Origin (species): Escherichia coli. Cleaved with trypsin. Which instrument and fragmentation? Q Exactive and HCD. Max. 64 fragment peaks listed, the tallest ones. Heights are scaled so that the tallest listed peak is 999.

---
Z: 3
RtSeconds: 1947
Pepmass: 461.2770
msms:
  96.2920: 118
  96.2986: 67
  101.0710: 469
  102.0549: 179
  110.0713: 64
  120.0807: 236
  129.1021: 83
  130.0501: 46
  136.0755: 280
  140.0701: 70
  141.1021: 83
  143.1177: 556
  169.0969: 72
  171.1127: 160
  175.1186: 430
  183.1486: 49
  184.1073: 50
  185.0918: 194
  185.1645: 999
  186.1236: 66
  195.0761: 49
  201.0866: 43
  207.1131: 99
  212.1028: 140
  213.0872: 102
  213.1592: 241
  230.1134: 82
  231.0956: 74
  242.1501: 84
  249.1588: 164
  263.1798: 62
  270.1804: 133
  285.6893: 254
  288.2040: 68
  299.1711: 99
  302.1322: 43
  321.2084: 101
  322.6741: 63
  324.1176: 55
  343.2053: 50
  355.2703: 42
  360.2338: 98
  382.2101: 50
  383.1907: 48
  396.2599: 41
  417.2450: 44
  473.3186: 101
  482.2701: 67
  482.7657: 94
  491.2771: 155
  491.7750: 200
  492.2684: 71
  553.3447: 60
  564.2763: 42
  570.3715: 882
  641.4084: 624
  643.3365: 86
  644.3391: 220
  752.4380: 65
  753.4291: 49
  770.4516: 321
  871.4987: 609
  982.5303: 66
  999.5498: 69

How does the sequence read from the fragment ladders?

The precursor's neutral mass is 1380.809 Da, given m/z 461.2770 and charge 3+.

y ladder (C-terminus first), start = water + proton (19.018):
y1 175.1186: +156.1008 = R
y2 360.2338: +185.1152 = K(+57.02)
y3 473.3186: +113.0848 = L/I
y4 570.3715: +97.0529 = P
y5 641.4084: +71.0369 = A
y6 770.4516: +129.0432 = E
y7 871.4987: +101.0471 = T
y8 999.5498: +128.0511 = Q
Taking the last y ion from MH+ leaves 382.27 = a gap of unknown composition

b ions in order from the N-terminus, measured from a proton (1.007):
b2 213.1592: +212.1519 = maybe L/I + V; order not shown
b3 270.1804: +57.0212 = G

Given the precursor mass, the b ion at 270.1804 and the y ion at 999.5498 break bonds that are 113.09 apart: L/I

These steps get as far as {212.1519}GLQTEAPLK[Carbamidomethyl]R, leaving the gaps open. Read L as L or I.

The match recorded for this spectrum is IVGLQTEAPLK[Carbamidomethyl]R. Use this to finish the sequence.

212.1519 Da is IV, whose residues add up to 212.152.
Peptide mass: 1380.809 Da (calculated).

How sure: 0.90
Labelled peaks: 175.1186 -> y1 +R, 360.2338 -> y2 +K[Carbamidomethyl], 473.3186 -> y3 +L, 570.3715 -> y4 +P, 285.6893 -> y4++, 641.4084 -> y5 +A, 321.2084 -> y5++, 770.4516 -> y6 +E, 871.4987 -> y7 +T, 999.5498 -> y8 +Q, 213.1592 -> b2 +IV, 270.1804 -> b3 +G, 343.2053 -> y2-NH3, 553.3447 -> y4-NH3, 752.4380 -> y6-H2O, 753.4291 -> y6-NH3, 982.5303 -> y8-NH3, 491.2771 -> y8-H2O++, 185.1645 -> a2, 141.1021 -> internal AP-CO, 143.1177 -> internal GL-CO, 169.0969 -> internal AP, 171.1127 -> internal GL, 201.0866 -> internal EA, 212.1028 -> internal QT-H2O, 213.0872 -> internal TE-H2O, 230.1134 -> internal QT, 231.0956 -> internal TE, 242.1501 -> internal LQ, 299.1711 -> internal GLQ, 302.1322 -> internal TEA, 396.2599 -> internal PLK[Carbamidomethyl], 101.0710 -> Q immonium, 102.0549 -> E immonium